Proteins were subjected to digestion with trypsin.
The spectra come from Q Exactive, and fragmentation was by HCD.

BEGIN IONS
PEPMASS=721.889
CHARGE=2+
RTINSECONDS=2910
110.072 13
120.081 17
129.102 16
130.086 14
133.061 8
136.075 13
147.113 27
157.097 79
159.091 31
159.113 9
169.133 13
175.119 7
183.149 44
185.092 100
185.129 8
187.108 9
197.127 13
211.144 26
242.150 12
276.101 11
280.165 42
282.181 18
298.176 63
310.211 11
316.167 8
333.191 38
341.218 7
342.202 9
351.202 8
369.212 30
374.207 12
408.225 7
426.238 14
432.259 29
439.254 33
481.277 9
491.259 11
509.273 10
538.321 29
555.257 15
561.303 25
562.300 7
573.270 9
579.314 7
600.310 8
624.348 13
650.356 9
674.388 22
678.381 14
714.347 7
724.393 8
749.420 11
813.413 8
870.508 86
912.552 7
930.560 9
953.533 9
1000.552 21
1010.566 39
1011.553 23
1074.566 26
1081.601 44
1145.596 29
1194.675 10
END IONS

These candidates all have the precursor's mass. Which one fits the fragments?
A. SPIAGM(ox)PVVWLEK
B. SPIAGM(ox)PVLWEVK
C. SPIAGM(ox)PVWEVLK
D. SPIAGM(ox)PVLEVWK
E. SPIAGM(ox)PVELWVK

Result: D, SPIAGM(ox)PVLEVWK. A count of matched b and y ions gives 12 for A, 13 for B, 12 for C, 15 for D and 13 for E.

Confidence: 99%
Peak annotations:
147.113 y1
333.191 y2
432.259 y3
561.303 y4
674.388 y5
870.508 y7
509.273 y8²⁺
1074.566 y9
1145.596 y10
678.381 y12²⁺
185.092 b2
298.176 b3
369.212 b4
426.238 b5
573.270 b6
129.102 y1-H2O
130.086 y1-NH3
316.167 y2-NH3
1010.566 y9-CH4SO
1081.601 y10-CH4SO
280.165 b3-H2O
351.202 b4-H2O
408.225 b5-H2O
555.257 b6-H2O
157.097 a2
341.218 a4
169.133 int PV-CO
183.149 int PI-CO
185.129 int IA
197.127 int PV
211.144 int PI
242.150 int IAG
276.101 int AGM(ox)
282.181 int PIA
310.211 int PVL
342.202 int VLE
439.254 int PVLE
538.321 int PVLEV
159.091 imm(W)